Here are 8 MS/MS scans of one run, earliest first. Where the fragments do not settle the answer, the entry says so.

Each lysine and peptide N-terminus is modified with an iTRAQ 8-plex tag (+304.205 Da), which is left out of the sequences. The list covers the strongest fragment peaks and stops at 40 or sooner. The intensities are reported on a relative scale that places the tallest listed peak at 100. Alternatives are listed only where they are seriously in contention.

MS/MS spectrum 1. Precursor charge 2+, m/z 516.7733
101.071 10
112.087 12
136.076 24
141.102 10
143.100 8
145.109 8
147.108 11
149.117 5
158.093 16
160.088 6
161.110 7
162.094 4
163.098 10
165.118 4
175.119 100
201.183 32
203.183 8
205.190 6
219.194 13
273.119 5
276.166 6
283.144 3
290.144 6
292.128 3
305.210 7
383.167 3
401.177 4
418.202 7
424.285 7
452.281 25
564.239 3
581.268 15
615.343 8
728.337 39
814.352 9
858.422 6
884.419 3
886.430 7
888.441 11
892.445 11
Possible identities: no peptide assigned

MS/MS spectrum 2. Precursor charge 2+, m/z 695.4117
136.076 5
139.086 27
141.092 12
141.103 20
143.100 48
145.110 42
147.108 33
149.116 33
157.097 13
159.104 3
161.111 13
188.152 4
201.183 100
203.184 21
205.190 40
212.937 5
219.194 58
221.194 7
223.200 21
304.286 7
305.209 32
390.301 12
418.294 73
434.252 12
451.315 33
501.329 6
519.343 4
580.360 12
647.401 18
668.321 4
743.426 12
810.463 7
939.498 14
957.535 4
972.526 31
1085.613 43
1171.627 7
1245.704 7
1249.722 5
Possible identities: no reliable match

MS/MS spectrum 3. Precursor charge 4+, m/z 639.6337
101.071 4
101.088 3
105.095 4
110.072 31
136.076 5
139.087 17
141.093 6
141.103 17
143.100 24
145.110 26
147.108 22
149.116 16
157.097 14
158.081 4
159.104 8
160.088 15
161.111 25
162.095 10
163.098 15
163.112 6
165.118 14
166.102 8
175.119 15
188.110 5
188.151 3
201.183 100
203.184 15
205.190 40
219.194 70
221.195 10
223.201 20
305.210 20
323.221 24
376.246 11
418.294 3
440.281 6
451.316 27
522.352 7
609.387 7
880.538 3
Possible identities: unknown

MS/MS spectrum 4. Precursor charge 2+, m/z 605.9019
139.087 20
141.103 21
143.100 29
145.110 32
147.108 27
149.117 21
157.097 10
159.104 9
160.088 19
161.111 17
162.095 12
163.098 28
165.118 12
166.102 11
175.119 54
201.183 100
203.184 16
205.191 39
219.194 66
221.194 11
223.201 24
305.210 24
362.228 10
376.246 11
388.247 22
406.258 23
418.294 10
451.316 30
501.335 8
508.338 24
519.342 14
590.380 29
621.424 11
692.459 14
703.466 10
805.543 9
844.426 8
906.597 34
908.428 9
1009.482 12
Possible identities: unassigned

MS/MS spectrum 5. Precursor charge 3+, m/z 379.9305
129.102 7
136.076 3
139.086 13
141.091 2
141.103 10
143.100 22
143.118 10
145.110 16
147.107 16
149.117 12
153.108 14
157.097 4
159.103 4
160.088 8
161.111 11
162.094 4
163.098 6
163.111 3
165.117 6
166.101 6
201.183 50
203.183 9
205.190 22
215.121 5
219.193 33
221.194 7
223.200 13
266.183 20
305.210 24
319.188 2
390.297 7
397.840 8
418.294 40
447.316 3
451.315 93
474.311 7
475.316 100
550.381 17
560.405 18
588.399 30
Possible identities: unknown

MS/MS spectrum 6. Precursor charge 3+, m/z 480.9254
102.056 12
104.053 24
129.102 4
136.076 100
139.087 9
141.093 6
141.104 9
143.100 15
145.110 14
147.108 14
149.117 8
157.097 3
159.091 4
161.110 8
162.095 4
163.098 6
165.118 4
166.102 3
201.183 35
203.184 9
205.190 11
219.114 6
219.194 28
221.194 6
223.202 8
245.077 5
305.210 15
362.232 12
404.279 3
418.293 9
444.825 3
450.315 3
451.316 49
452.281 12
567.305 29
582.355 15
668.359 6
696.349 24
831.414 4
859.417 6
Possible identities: unidentified

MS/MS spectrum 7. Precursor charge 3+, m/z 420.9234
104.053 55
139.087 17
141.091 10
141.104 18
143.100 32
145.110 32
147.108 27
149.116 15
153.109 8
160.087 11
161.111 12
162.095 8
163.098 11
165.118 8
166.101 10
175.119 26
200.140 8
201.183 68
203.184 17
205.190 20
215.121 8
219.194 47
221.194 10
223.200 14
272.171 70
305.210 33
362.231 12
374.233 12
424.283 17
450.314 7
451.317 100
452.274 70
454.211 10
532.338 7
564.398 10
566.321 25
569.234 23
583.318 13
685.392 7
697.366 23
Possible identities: no reliable match

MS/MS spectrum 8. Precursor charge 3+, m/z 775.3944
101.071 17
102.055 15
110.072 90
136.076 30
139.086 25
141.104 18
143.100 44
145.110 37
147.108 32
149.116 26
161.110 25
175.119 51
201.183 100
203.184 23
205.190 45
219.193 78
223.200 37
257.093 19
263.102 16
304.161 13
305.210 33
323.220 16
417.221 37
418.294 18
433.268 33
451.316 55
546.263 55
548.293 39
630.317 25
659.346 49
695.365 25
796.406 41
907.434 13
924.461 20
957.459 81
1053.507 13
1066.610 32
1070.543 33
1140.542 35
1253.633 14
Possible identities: unidentified

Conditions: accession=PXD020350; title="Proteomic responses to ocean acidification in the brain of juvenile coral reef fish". This one is from Acanthochromis polyacanthus. Sample conditions: material: whole brain; time: juvenile, 5 weeks old; extract: protein, tryptic peptides, SCX fractionated; mixed channels: control and elevated CO2 (short-term, long-term, inter-generational) for sensitive and tolerant parental phenotypes. Proteins were cut into peptides with trypsin. Recorded on Q Exactive HF.